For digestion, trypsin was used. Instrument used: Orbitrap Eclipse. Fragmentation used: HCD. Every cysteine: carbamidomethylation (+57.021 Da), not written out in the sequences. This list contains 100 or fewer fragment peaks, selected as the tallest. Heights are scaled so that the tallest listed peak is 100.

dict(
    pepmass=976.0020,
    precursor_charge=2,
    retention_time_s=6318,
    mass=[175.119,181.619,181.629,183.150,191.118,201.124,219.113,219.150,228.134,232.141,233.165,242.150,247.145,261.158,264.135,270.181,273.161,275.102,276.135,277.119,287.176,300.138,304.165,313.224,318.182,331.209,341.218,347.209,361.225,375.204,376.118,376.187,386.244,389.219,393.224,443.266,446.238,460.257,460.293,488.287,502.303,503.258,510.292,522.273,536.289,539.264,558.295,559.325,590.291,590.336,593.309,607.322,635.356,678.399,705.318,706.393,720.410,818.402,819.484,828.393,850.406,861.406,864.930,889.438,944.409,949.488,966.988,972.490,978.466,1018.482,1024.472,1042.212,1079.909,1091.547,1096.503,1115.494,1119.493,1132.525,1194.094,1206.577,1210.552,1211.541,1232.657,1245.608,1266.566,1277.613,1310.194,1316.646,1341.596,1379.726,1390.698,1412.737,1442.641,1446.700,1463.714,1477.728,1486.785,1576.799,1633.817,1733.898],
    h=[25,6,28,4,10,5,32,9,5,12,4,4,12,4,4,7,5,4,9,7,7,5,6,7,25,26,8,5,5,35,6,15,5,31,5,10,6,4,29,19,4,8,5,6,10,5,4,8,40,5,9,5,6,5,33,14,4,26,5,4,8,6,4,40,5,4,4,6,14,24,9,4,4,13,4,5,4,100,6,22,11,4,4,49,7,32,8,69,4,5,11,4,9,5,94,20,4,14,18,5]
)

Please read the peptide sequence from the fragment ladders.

The precursor is at m/z 976.0020, its charge is 2+, and its neutral mass is 1949.989 Da.

y series, C-terminal residue first, counted from water plus a proton (19.018):
y1 175.119: +156.101 = R
y2 232.141: +57.022 = G
y3 331.209: +99.068 = V
y4 446.238: +115.029 = D
y5 503.258: +57.020 = G
y6 590.291: +87.033 = S
y7 705.318: +115.027 = D
y8 818.402: +113.084 = L/I
y9 889.438: +71.036 = A
y10 1018.482: +129.044 = E
y11 1132.525: +114.043 = N
y12 1245.608: +113.083 = L/I
y13 1316.646: +71.038 = A
y14 1463.714: +147.068 = F
y15 1576.799: +113.085 = L/I
y16 1633.817: +57.018 = G
From the end of the y ladder to the whole peptide (MH+): 317.18 = a gap of unknown composition

The b ions, taken from the N-terminus, build up from a proton (1.007):
b2 219.113: +218.106 = possibly A + F
b3 318.182: +99.069 = V
b4 375.204: +57.022 = G
b5 488.287: +113.083 = L/I
b6 635.356: +147.069 = F
b7 706.393: +71.037 = A
b8 819.484: +113.091 = L/I

Sequence with mass gaps: <218.106>VGLFALNEALDSGDVGR. Each L may be isoleucine.

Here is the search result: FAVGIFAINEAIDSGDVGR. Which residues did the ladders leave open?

FA accounts for the 218.106 gap (calc. 218.106).
Total: 1949.985 Da calculated, 1949.989 Da from the precursor.

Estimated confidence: very strong, 99%
Peak annotations: 175.119 -> y1, 191.118 -> a2, 219.113 -> b2, 228.134 -> int. IN, 232.141 -> y2, 233.165 -> int. IF-28, 261.158 -> int. IF, 270.181 -> int. VGI, 318.182 -> b3, 331.209 -> y3, 341.218 -> int. AVGI, 347.209 -> a4, 375.204 -> b4, 389.219 -> int. GIFA, 446.238 -> y4, 460.293 -> a5, 488.287 -> b5, 503.258 -> y5, 590.291 -> y6, 635.356 -> b6, 678.399 -> a7, 705.318 -> y7, 706.393 -> b7, 818.402 -> y8, 819.484 -> b8, 889.438 -> y9, 966.988 -> p-18^2, 1018.482 -> y10, 1115.494 -> y11-17, 1132.525 -> y11, 1245.608 -> y12, 1316.646 -> y13, 1446.700 -> y14-17, 1463.714 -> y14, 1576.799 -> y15, 1633.817 -> y16